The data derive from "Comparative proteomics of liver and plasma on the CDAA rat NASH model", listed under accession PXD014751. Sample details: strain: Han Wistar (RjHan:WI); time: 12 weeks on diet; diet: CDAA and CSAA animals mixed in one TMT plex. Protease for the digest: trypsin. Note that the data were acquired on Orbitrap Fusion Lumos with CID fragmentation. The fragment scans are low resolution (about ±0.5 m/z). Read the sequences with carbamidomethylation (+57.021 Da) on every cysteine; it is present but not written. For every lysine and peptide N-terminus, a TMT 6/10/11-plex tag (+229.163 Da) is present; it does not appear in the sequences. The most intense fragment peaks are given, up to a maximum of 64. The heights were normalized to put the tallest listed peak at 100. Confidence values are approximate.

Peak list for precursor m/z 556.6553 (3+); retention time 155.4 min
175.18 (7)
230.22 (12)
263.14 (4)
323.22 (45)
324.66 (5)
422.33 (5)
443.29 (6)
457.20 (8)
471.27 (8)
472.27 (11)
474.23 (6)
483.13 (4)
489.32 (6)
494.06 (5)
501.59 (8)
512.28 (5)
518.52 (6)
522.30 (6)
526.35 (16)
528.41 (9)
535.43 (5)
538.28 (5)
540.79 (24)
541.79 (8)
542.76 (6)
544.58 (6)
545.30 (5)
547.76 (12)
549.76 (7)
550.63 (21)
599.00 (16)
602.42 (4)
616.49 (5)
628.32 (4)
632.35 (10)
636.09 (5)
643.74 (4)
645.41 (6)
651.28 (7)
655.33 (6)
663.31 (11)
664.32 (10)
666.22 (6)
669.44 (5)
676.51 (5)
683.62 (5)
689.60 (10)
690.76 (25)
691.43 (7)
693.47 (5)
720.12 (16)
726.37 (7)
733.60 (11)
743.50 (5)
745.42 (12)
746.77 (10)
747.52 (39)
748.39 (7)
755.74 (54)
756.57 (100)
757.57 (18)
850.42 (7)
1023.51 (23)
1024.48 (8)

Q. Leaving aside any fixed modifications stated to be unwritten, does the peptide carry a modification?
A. No, none to report.

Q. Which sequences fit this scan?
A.
  LECLYDKLR (prob. 0.99)

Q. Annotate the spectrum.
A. 175.18 y1; 323.22 y3(2+); 472.27 b2; 512.28 b6(2+); 550.63 precursor-H2O(3+); 599.00 y7(2+); 632.35 b3; 645.41 y3; 663.31 y8(2+); 690.76 b7(2+); 745.42 b4; 747.52 b8(2+); 1023.51 b6; 1024.48 b6 iso1